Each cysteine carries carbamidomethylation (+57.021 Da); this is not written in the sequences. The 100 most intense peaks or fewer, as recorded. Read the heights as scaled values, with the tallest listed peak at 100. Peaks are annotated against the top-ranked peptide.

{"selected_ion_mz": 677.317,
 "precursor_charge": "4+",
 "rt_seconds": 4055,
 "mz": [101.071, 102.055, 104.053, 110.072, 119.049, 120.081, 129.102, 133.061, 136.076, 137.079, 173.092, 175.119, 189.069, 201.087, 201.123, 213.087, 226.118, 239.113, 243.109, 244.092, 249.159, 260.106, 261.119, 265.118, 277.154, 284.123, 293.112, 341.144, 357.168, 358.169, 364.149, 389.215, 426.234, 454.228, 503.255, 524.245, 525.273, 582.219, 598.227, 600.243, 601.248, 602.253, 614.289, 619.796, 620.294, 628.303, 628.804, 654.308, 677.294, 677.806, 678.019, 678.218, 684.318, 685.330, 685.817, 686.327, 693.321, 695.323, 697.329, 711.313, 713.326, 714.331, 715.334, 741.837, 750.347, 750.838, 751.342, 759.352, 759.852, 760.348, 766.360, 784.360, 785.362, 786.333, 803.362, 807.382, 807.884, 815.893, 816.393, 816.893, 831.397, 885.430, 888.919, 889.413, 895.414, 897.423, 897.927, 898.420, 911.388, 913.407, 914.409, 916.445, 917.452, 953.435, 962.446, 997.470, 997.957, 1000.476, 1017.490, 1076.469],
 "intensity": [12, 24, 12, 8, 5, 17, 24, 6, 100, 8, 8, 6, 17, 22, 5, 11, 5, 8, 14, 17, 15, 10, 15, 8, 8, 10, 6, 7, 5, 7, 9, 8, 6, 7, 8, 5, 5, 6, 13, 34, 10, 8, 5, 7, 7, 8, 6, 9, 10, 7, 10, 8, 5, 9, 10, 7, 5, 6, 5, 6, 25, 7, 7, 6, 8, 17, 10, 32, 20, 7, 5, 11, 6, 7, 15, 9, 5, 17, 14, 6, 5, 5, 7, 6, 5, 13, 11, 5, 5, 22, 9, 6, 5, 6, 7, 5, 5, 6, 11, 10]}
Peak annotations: [(133.061, "y1"), (261.119, "y2"), (389.215, "y3"), (503.255, "y4"), (803.362, "y7"), (916.445, "y8"), (1017.490, "y9"), (628.303, "y11++"), (685.817, "y12++"), (759.352, "y13++"), (815.893, "y14++"), (897.423, "y15++"), (997.470, "y17++"), (189.069, "b2"), (260.106, "b3"), (600.243, "b7"), (713.326, "b8"), (784.360, "b9"), (913.407, "b10"), (1076.469, "b11"), (243.109, "y2-H2O"), (244.092, "y2-NH3"), (614.289, "y5-H2O"), (786.333, "y7-NH3"), (1000.476, "y9-NH3"), (619.796, "y11-NH3++"), (750.347, "y13-H2O++"), (750.838, "y13-NH3++"), (807.382, "y14-NH3++"), (888.919, "y15-NH3++"), (953.435, "y16-NH3++"), (695.323, "b8-H2O"), (766.360, "b9-H2O"), (685.330, "a8"), (173.092, "internal AE-CO"), (201.087, "internal AE"), (213.087, "internal PD"), (226.118, "internal GAP"), (239.113, "internal TH"), (249.159, "internal YL-CO"), (265.118, "internal EY-CO"), (277.154, "internal YL"), (284.123, "internal APD"), (293.112, "internal EY"), (341.144, "internal GAPD"), (364.149, "internal AEY"), (454.228, "internal PDAGL"), (101.071, "imm Q"), (102.055, "imm E"), (104.053, "imm M"), (110.072, "imm H"), (120.081, "imm F"), (136.076, "imm Y"), (137.079, "imm Y 13C"), (601.248, "b7 13C"), (620.294, "y11-NH3++ 13C"), (628.804, "y11++ 13C"), (686.327, "a8 13C"), (714.331, "b8 13C"), (751.342, "y13-NH3++ 13C"), (759.852, "y13++ 13C"), (760.348, "y13++ 13C2"), (785.362, "b9 13C"), (807.884, "y14-NH3++ 13C"), (816.393, "y14++ 13C"), (816.893, "y14++ 13C2"), (889.413, "y15-NH3++ 13C"), (897.927, "y15++ 13C"), (898.420, "y15++ 13C2"), (914.409, "b10 13C"), (917.452, "y8 13C")]
Leading candidate: MGAPDAGLAEYLFDTHTLGNENKQN
Probability correct: 0.99
Modified residues: none; Chemical formula: C116H176N32O41S; From protein: Ferritin, mitochondrial (FTMT, Q8N4E7); Protein positions: 218-242; Organism: Homo sapiens; Residues the ladder does not order: M1-G2, P4-G7, T15-H16, G19-E21

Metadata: Sample species: Homo sapiens. The sample: material: ejaculated spermatozoa. Note that fragmentation was by HCD.